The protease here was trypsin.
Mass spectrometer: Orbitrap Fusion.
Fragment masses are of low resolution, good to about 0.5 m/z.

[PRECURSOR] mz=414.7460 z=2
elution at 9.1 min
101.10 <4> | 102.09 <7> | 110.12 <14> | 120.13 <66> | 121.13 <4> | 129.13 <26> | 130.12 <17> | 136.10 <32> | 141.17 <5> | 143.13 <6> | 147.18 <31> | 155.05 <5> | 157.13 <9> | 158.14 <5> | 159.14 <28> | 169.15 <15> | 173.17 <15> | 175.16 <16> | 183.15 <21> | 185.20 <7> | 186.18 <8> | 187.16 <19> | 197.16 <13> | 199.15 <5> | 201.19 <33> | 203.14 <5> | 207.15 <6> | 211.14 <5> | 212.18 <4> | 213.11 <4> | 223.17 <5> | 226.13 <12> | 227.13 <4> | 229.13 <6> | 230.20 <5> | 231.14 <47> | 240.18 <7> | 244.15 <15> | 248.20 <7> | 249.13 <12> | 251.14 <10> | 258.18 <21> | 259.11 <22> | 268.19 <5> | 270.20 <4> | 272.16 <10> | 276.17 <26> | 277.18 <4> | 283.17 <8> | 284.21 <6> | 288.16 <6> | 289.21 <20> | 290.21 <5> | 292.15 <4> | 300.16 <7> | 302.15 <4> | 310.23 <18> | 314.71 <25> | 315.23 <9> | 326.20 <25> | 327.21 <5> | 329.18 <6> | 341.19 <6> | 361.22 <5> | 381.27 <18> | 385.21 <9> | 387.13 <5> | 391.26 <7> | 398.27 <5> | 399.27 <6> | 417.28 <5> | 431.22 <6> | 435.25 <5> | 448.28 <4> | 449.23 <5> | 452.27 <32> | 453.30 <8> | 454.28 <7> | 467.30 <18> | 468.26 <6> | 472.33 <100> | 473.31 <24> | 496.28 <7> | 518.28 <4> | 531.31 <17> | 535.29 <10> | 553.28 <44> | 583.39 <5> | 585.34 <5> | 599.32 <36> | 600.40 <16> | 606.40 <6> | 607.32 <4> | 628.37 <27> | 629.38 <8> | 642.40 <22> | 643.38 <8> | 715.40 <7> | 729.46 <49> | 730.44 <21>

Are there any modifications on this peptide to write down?
Nope.

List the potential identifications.
#1 VSGIPVEK, probability 0.99

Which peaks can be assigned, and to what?
147.18	y1
276.17	y2
472.33	y4
585.34	y5
642.40	y6
729.46	y7
187.16	b2
244.15	b3
553.28	b6
129.13	y1-H2O
258.18	y2-H2O
169.15	b2-H2O
226.13	b3-H2O
535.29	b6-H2O
159.14	a2
473.31	y4 13C
643.38	y6 13C
730.44	y7 13C